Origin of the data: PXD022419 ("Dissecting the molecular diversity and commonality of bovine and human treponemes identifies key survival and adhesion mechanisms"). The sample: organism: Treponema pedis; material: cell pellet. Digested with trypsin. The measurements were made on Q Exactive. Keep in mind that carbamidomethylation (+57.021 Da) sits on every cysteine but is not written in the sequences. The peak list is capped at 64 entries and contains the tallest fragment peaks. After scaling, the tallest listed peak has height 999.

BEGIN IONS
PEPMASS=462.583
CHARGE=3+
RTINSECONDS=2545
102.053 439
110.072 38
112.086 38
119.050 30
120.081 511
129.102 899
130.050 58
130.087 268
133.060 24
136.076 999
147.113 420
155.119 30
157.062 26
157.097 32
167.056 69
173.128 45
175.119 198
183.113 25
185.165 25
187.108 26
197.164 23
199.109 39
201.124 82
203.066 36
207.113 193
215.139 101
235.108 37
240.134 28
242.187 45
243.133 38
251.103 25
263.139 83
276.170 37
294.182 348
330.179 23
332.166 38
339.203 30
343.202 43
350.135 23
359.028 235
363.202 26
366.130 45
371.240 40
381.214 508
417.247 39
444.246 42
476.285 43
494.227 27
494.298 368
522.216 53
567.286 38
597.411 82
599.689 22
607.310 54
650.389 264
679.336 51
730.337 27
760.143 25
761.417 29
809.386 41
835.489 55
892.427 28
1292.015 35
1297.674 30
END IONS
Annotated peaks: imm F at 120.081, y1-H2O at 129.102, y1-NH3 at 130.087, imm Y at 136.076, y1 at 147.113, int. GV at 157.097, int. LS-CO at 173.128, int. LS-H2O at 183.113, int. LS at 201.124, int. SD at 203.066, int. SF-CO at 207.113, int. SF at 235.108, b2 at 242.187, y2-H2O at 276.170, y2 at 294.182, int. YEG at 350.135, y3-H2O at 363.202, int. SDY at 366.130, y3 at 381.214, b4 at 444.246, y4-H2O at 476.285, int. KSDY at 494.227, y4 at 494.298, b5 at 607.310, y6 at 650.389, y7-H2O at 761.417
Peptide candidates:
- LKSDYEGVLSFK (confidence 99%)
Molecular formula: C64H100N14O20 | Share of listed intensity explained: 70% | Residues the ladder does not order: L1-K2, S3-D4, G7-V8